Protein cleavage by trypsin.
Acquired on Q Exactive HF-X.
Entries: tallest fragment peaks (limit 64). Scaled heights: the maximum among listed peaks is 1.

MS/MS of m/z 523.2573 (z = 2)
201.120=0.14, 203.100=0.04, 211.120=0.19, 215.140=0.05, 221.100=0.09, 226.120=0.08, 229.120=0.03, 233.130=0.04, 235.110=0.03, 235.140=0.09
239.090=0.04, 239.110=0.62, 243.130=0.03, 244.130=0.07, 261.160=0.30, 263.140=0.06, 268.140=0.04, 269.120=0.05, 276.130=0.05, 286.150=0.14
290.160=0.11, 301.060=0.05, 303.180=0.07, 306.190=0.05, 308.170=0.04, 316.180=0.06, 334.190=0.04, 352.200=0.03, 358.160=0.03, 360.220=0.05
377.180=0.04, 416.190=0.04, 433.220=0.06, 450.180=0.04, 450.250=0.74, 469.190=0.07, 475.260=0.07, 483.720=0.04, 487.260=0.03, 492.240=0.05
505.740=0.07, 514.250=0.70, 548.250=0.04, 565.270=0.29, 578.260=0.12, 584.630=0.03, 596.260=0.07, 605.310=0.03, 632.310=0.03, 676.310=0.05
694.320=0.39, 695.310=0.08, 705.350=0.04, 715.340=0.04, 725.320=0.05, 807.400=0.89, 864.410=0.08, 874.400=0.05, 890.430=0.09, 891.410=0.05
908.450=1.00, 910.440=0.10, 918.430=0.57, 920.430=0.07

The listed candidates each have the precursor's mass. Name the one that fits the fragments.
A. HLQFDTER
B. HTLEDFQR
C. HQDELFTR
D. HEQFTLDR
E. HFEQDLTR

B, HTLEDFQR. Match counts for b and y ions: 1 for A, 9 for B, 1 for C, 1 for D and 1 for E.

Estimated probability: 0.99
Fragment matches: 211.120 (a2) | 215.140 (internal-TL) | 221.100 (b2-H2O) | 239.110 (b2) | 286.150 (y2-NH3) | 303.180 (y2) | 334.190 (b3-H2O) | 352.200 (b3) | 358.160 (internal-LED) | 433.220 (y3-NH3) | 450.250 (y3) | 514.250 (precursor-H2O^2+) | 548.250 (y4-NH3) | 565.270 (y4) | 578.260 (b5-H2O) | 596.260 (b5) | 676.310 (y5-H2O) | 694.320 (y5) | 725.320 (b6-H2O) | 807.400 (y6) | 890.430 (y7-H2O) | 891.410 (y7-NH3) | 908.450 (y7)